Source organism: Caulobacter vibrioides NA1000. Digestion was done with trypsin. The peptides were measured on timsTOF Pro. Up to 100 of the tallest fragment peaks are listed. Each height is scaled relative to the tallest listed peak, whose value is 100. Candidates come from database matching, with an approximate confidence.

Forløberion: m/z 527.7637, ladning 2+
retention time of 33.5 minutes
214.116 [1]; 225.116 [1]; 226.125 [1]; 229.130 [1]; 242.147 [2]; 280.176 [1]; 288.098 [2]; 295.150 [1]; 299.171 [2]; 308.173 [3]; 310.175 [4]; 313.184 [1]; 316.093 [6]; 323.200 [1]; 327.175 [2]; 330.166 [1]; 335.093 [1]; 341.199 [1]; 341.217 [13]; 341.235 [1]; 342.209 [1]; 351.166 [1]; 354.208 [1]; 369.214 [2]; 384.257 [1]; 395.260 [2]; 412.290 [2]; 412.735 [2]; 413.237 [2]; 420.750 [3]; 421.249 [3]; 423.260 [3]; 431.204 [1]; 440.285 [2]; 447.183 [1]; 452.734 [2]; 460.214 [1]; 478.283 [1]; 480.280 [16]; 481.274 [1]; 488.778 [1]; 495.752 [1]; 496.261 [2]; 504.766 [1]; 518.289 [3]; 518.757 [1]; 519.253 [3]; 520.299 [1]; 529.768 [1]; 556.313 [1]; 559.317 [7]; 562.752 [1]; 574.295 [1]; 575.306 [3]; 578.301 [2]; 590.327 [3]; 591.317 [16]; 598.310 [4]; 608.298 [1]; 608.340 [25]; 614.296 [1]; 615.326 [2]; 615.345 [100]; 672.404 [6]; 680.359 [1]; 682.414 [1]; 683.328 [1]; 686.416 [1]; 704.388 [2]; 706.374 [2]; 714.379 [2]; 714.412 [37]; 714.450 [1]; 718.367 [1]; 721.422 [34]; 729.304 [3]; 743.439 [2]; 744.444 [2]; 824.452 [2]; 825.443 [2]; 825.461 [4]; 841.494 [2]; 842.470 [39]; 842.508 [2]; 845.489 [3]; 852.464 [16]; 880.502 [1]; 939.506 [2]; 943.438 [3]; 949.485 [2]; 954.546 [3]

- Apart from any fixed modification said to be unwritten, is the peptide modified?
  Negative.

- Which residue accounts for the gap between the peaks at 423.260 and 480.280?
  A gap of 57.020 fits glycine (G), residue mass 57.021.

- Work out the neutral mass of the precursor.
  Mass (neutral) 1053.513 Da, computed as (m/z − 1.00728) × 2.

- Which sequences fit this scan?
  DSMLQGLYK
P(correct): 99%

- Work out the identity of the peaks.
  m/z 299.17: internal LQG
m/z 310.18: y2
m/z 316.09: b3-H2O
m/z 423.26: y3
m/z 480.28: y4
m/z 518.76: p-H2O++
m/z 519.25: p-NH3++
m/z 591.32: y5-NH3
m/z 608.34: y5
m/z 721.42: y6
m/z 852.46: y7
Likely also present: VLQVPTLER [z=2] - b3 341.22, b4 440.29, y4 518.29, y5 615.35, y6 714.41, y7 842.47